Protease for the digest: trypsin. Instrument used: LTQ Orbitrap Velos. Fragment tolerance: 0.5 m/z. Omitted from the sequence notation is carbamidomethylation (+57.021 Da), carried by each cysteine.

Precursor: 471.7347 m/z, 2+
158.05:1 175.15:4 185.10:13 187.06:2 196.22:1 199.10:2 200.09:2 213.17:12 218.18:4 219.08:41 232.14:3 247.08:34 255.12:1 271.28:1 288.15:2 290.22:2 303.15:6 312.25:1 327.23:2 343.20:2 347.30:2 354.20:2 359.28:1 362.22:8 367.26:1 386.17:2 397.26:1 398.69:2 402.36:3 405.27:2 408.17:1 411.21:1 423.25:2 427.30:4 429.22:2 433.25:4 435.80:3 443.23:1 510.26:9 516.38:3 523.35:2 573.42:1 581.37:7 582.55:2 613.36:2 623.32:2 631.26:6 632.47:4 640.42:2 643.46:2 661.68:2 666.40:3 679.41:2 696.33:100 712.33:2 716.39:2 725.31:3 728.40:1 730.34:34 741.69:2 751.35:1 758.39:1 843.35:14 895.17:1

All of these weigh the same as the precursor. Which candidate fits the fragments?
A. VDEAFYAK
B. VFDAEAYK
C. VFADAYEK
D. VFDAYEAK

Option D, VFDAYEAK.

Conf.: almost certain, 99%
Peak assignments: y6 at 696.33 | a2 at 219.08 | b2 at 247.08 | y7 at 843.35 | y4 at 510.26 | b3 at 362.22 | y5 at 581.37 | b4 at 433.25 | y2 at 218.18 | b6 at 725.31 | y5 M+1 at 582.55